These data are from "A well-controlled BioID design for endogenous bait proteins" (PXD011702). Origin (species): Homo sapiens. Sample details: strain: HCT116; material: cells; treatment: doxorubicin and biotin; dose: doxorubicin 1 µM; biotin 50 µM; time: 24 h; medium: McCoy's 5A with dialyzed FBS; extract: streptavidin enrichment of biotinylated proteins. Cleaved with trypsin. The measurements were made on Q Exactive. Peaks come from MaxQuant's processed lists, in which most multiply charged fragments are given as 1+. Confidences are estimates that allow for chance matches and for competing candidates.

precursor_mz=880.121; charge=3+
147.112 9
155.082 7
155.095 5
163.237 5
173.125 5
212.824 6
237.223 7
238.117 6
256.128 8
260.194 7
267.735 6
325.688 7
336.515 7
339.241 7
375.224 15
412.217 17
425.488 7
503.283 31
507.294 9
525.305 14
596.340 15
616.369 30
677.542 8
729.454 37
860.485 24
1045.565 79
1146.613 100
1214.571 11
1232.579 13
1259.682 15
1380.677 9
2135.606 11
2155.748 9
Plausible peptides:
1. GPTGVIATTMTDSFLTGQMLLQDLK [99%]
Modified residues: none; Elemental formula: C115H192N28O38S2; Bonds covered: 16 of 24; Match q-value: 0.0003; Source protein: NADPH:adrenodoxin oxidoreductase, mitochondrial (FDXR, P22570); Residues: 402-426; Protein's organism: Homo sapiens; Measured neutral mass: 2637.341 Da
Assignments: y1 (147.112), b2 (155.082), b3-H2O (238.117), b3 (256.128), y2 (260.194), y3 (375.224), b5 (412.217), y4 (503.283), b6-H2O (507.294), b6 (525.305), b7 (596.340), y5 (616.369), y6 (729.454), y7 (860.485), y9 (1045.565), y10 (1146.613), b13-H2O (1214.571), b13 (1232.579), y11 (1259.682)